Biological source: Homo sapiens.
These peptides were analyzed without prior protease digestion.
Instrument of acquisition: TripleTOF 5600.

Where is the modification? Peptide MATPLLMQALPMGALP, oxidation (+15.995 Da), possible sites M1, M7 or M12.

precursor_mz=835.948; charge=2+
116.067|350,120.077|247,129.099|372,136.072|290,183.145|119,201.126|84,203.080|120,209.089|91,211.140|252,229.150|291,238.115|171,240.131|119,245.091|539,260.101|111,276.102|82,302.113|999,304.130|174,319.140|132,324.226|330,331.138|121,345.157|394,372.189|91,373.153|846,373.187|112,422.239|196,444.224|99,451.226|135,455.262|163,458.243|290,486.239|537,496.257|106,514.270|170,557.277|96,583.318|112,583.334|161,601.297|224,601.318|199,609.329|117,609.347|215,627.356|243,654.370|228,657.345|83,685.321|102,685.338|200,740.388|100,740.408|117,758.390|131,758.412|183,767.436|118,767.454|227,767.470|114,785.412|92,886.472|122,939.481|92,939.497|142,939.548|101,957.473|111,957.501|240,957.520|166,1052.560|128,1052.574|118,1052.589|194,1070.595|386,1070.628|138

The signal assigned to y6 at 601.297, b9 at 957.501 and b10 at 1070.595 is compatible with M12 and not with M7. Putting the modification on M12 matches b6 at 627.356, b9 at 957.501 and b10 at 1070.595; putting it on M1 does not. Position of the modification: M12. Written out: MATPLLMQALPM[Oxidation]GALP.

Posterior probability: 98%
Fragment assignments: 116.07 = y1, 203.08 = b2, 211.14 = y2-H2O, 229.15 = y2, 276.10 = internal M[Oxidation]GA, 302.11 = internal PM[Oxidation]G, 304.13 = b3, 324.23 = internal PLL, 331.14 = internal MQA, 373.15 = internal PM[Oxidation]GA, 373.19 = internal LMQ, 444.22 = internal LMQA, 455.26 = internal PLLM, 486.24 = internal PM[Oxidation]GAL, 496.26 = b5-H2O, 514.27 = b5, 583.32 = internal PLLMQ, 601.30 = y6, 609.35 = b6-H2O, 627.36 = b6, 654.37 = internal PLLMQA, 740.39 = b7-H2O, 758.39 = b7, 785.41 = y8, 886.47 = b8, 939.48 = b9-H2O, 957.50 = b9, 1052.56 = b10-H2O, 1070.60 = b10